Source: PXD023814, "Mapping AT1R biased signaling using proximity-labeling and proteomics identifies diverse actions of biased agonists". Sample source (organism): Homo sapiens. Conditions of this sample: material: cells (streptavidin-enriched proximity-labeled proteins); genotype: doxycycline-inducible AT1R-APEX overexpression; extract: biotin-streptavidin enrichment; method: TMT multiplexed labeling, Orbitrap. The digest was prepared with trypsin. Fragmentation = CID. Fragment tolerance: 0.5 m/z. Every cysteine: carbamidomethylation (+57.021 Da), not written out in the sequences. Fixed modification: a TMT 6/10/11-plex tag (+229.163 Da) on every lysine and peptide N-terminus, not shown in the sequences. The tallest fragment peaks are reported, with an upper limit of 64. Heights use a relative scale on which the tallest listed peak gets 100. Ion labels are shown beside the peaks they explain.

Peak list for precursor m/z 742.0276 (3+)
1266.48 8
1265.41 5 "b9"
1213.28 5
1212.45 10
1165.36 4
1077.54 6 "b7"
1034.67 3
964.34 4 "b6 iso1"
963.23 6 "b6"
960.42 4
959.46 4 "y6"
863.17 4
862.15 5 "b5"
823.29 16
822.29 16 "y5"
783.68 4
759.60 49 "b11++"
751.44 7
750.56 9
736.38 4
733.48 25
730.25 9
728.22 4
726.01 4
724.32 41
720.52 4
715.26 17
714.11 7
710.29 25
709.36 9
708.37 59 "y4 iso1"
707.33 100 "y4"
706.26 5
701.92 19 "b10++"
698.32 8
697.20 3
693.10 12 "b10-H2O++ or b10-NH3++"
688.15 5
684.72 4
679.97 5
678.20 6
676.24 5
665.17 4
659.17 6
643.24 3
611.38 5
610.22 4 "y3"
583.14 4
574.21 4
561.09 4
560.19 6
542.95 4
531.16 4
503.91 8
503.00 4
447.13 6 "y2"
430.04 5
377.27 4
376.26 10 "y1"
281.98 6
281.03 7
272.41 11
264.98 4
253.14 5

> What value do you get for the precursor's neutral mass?
Subtract 1.00728 from the m/z and multiply the result by 3: 2223.061 Da.

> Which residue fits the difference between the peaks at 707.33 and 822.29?
That is a gap of 114.96, so it matches aspartate (D) (residue mass 115.03).

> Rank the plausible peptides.
  ETNCQTNSTHDPYAK: firm, 99%

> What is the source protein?
Cytochrome P450 4X1 (CYP4X1, Q8N118), residues 200 to 214.

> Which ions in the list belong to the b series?
b5, b6, b7, b9, b10 and b11.

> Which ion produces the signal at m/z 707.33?
The peak at m/z 707.33 is the ion y4, which here means the last 4 residues (PYAK), charge 1+.